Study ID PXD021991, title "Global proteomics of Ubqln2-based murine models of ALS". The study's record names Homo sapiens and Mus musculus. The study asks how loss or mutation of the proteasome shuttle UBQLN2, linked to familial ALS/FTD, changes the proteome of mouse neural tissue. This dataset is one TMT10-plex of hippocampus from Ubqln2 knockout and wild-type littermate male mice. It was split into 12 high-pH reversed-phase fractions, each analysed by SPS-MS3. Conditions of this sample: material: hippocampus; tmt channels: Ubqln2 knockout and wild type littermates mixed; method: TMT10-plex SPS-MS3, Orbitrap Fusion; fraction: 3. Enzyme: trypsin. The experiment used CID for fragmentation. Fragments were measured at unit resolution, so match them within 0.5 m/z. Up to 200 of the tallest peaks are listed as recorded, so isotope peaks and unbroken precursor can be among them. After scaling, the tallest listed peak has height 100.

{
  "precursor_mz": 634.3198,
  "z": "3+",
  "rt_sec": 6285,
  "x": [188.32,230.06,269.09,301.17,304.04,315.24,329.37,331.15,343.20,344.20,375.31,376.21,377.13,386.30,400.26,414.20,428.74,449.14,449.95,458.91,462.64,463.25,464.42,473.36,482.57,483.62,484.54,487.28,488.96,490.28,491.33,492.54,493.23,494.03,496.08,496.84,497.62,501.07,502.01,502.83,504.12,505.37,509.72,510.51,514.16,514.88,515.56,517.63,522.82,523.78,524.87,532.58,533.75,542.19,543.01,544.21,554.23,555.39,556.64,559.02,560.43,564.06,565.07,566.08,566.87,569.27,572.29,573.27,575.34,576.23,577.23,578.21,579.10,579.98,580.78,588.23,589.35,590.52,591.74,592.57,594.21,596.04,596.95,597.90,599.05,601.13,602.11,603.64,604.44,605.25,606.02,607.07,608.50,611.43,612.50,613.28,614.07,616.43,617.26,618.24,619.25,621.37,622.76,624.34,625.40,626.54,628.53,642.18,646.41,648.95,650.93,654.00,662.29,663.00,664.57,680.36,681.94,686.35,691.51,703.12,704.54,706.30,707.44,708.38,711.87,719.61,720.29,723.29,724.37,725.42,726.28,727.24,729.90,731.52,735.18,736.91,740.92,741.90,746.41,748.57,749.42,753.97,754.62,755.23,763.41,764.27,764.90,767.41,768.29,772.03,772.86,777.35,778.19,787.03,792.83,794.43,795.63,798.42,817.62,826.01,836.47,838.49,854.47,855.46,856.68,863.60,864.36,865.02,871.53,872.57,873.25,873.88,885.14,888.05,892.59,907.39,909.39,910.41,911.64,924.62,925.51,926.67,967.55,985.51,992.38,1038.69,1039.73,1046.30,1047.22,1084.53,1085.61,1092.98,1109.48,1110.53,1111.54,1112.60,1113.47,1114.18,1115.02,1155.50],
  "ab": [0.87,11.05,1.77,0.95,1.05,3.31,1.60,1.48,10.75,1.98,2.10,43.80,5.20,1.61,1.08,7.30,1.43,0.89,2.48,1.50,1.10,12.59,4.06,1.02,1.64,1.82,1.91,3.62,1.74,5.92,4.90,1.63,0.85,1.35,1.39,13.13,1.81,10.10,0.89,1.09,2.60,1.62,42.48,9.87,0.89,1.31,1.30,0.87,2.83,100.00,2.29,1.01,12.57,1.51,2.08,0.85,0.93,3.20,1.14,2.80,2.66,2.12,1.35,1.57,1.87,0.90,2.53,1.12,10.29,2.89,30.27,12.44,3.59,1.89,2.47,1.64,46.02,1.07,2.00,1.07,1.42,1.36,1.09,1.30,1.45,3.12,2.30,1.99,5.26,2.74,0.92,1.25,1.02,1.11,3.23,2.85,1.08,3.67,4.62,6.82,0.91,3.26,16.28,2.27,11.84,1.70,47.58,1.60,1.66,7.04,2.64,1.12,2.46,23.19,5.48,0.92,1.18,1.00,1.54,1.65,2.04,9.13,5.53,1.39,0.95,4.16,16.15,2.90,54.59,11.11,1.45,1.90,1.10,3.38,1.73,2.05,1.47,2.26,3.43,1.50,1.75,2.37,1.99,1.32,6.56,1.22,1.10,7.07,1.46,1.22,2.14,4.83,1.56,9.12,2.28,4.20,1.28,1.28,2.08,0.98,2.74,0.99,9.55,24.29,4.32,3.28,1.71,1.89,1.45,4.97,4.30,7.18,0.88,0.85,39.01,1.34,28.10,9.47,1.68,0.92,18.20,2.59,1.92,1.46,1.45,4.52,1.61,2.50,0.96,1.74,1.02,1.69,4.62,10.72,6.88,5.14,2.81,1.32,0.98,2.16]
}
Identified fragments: {"376.21": "y1 +K[TMT6plex]", "463.25": "y2 +S", "577.23": "y3 +N", "724.37": "y4 +F", "855.46": "y5 +M", "496.84": "y6^2 +H", "787.03": "y11^2", "487.28": "b3 +[TMT6plex]-VAS", "794.43": "b5 +FC[Carbamidomethyl]", "909.39": "b6 +D", "523.78": "b7^2 +H", "589.35": "b8^2 +M", "663.00": "b9^2 +F", "720.29": "b10^2 +N", "763.41": "b11^2 +S", "706.30": "y4-H2O", "625.40": "y8-H2O^2", "628.53": "precursor-H2O^3", "377.13": "y1+i", "464.42": "y2+i", "578.21": "y3+i", "725.42": "y4+i", "795.63": "b5+i", "910.41": "b6+i"}
Possible sequences: {"[TMT6plex]-VASFC[Carbamidomethyl]DHMFNSK[TMT6plex]": "99%"}
Theoretical neutral mass: 1899.9377 Da
Share of listed intensity explained: 49%
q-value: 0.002
Precursor neutral mass: 1899.938 Da